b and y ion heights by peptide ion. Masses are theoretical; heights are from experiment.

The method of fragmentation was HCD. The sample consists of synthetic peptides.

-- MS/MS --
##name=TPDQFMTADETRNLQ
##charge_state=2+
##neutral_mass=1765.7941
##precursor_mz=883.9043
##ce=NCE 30
- 1047.506, 1.00 "y9+"
- 1178.547, 0.91 "y10+"
- 875.422, 0.67 "y7+"
- 946.459, 0.59 "y8+"
- 1325.615, 0.58 "y11+"
- 442.193, 0.51 "b4+"
- 589.262, 0.35 "b5+"
- 760.395, 0.34 "y6+"
- 314.135, 0.30 "b3+"
- 631.352, 0.28 "y5+"
- 833.380, 0.27 "y14++"
- 147.076, 0.22 "y1+"
- 754.328, 0.20 "b13++"
- 199.108, 0.18 "b2+"
- 810.870, 0.16 "b14++"
- 720.302, 0.15 "b6+"
- 1568.701, 0.14 "y13+"
- 1453.674, 0.12 "y12+"
- 530.305, 0.11 "y4+"
- 260.160, 0.07 "y2+"
- 697.306, 0.04 "b12++"
- 821.350, 0.04 "b7+"
- 1007.414, 0.04 "b9+"
- 727.341, 0.03 "y12++"
- 892.387, 0.03 "b8+"
- 1136.456, 0.03 "b10+"
- 1507.648, 0.03 "b13+"
- 374.203, 0.02 "y3+"
- 1393.605, 0.02 "b12+"
- 1620.732, 0.02 "b14+"
- 1665.754, 0.02 "y14+"

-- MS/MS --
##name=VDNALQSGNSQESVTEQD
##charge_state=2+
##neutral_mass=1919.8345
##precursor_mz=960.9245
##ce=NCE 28
- 262.103, 1.00 "y2+"
- 492.194, 0.44 "y4+"
- 400.183, 0.34 "b4+"
- 641.325, 0.32 "b6+"
- 513.267, 0.28 "b5+"
- 391.146, 0.19 "y3+"
- 329.146, 0.18 "b3+"
- 899.422, 0.15 "b9+"
- 1243.555, 0.13 "b12+"
- 591.262, 0.12 "y5+"
- 678.294, 0.10 "y6+"
- 728.357, 0.09 "b7+"
- 986.454, 0.09 "b10+"
- 1114.512, 0.09 "b11+"
- 1280.524, 0.09 "y12+"
- 1429.655, 0.08 "b14+"
- 134.045, 0.06 "y1+"
- 807.337, 0.06 "y7+"
- 1330.587, 0.06 "b13+"
- 785.379, 0.05 "b8+"
- 1022.427, 0.04 "y9+"
- 1408.582, 0.04 "y13+"
- 1193.492, 0.03 "y11+"
- 215.103, 0.02 "b2+"

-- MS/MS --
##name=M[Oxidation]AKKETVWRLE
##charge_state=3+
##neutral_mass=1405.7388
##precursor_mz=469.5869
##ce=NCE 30
- 603.325, 1.00 "y4+"
- 702.393, 0.22 "y5+"
- 148.060, 0.15 "y1+"
- 417.246, 0.13 "y3+"
- 803.441, 0.09 "y6+"
- 630.359, 0.08 "y10++"
- 594.840, 0.06 "y9++"
- 804.428, 0.06 "b7+"
- 402.718, 0.05 "b7++"
- 302.660, 0.04 "b5++"
- 351.700, 0.04 "y5++"
- 353.184, 0.04 "b6++"
- 261.145, 0.03 "y2+"
- 302.166, 0.03 "y4++"
- 475.270, 0.03 "b4+"
- 530.793, 0.03 "y8++"
- 573.808, 0.03 "b9++"
- 705.360, 0.03 "b6+"
- 932.484, 0.03 "y7+"
- 219.080, 0.02 "b2+"

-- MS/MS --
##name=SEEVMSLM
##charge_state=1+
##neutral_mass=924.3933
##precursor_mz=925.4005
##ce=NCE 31
- 346.124, 1.00 "b3+"
- 445.193, 0.59 "b4+"
- 217.082, 0.45 "b2+"
- 263.142, 0.11 "y2+"
- 576.233, 0.10 "b5+"
- 481.215, 0.09 "y4+"
- 663.265, 0.06 "b6+"

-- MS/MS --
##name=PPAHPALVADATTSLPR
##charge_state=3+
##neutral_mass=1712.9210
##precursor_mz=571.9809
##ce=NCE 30
- 342.695, 1.00 "b7++"
- 485.261, 0.84 "b10++"
- 286.153, 0.62 "b6++"
- 573.336, 0.56 "y5+"
- 392.229, 0.47 "b8++"
- 674.383, 0.47 "y6+"
- 472.288, 0.45 "y4+"
- 684.383, 0.41 "b7+"
- 403.209, 0.29 "b4+"
- 860.447, 0.28 "y8+"
- 931.484, 0.25 "y9+"
- 571.299, 0.24 "b6+"
- 745.420, 0.20 "y7+"
- 783.451, 0.19 "b8+"
- 427.748, 0.15 "b9++"
- 520.780, 0.14 "b11++"
- 385.256, 0.13 "y3+"
- 272.172, 0.12 "y2+"
- 969.515, 0.11 "b10+"
- 854.488, 0.07 "b9+"
- 1040.552, 0.07 "b11+"
- 1030.553, 0.05 "y10+"
- 175.119, 0.04 "y1+"
- 250.634, 0.04 "b5++"
- 287.171, 0.03 "y5++"
- 337.695, 0.03 "y6++"
- 266.150, 0.02 "b3+"
- 808.941, 0.02 "y16++"
- 1143.637, 0.02 "y11+"

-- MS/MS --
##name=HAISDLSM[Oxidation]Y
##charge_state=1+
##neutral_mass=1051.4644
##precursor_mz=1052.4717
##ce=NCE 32
- 209.103, 1.00 "b2+"
- 524.246, 0.86 "b5+"
- 322.187, 0.56 "b3+"
- 637.330, 0.51 "b6+"
- 724.362, 0.33 "b7+"
- 409.219, 0.16 "b4+"
- 329.117, 0.11 "y2+"
- 416.149, 0.10 "y3+"
- 871.398, 0.08 "b8+"
- 844.376, 0.04 "y7+"
- 529.233, 0.03 "y4+"
- 731.292, 0.03 "y6+"

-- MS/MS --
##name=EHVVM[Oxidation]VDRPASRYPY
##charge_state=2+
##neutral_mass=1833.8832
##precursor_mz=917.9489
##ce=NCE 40
- 267.109, 1.00 "b2+"
- 366.177, 0.65 "b3+"
- 279.134, 0.27 "y2+"
- 505.264, 0.18 "y8++"
- 853.420, 0.18 "y7+"
- 1009.521, 0.10 "y8+"
- 465.246, 0.09 "b4+"
- 612.312, 0.04 "y10++"
- 442.197, 0.03 "y3+"
- 598.298, 0.03 "y4+"
- 685.330, 0.02 "y5+"
- 697.354, 0.02 "b12++"
- 756.367, 0.02 "y6+"
- 427.214, 0.01 "y7++"